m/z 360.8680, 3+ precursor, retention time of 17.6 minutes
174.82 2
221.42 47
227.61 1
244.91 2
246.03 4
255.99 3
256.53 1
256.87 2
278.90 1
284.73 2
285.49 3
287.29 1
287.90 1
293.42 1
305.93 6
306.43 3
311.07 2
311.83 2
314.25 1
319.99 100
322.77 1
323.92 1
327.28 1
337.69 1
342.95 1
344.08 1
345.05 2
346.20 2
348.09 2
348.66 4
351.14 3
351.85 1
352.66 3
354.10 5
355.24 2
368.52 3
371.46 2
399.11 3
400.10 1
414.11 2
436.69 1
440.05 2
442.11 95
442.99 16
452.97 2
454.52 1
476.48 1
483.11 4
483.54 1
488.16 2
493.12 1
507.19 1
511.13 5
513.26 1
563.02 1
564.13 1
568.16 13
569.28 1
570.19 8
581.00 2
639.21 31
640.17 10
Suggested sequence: RPDAAGAPVAR [99%]
Molecular formula: C45H77N17O14
Theoretical neutral mass: 1079.5836 Da
Precursor error: -1.3 ppm
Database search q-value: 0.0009
Source protein: Translation initiation factor IF-2 (infB, A0A7Y2RAA5)
Assignments: 319.99: b7²⁺; 442.11: y4; 221.42: y4²⁺; 639.21: b7; 442.99: y4 M+1; 568.16: b6; 640.17: b7 M+1; 570.19: y6; 511.13: b5; 246.03: y2; 351.14: b3-H2O; 285.49: y6²⁺; 255.99: b5²⁺; 368.52: b8²⁺; 440.05: b4; 569.28: b6 M+1

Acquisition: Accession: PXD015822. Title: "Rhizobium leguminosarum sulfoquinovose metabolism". Species sampled: Rhizobium cf. leguminosarum. Experimental condition: material: whole cell lysate; treatment: sulfoquinovose. Digestion enzyme: trypsin. Measured on LTQ Orbitrap Elite (CID). Fragment m/z values are accurate only to about 0.5.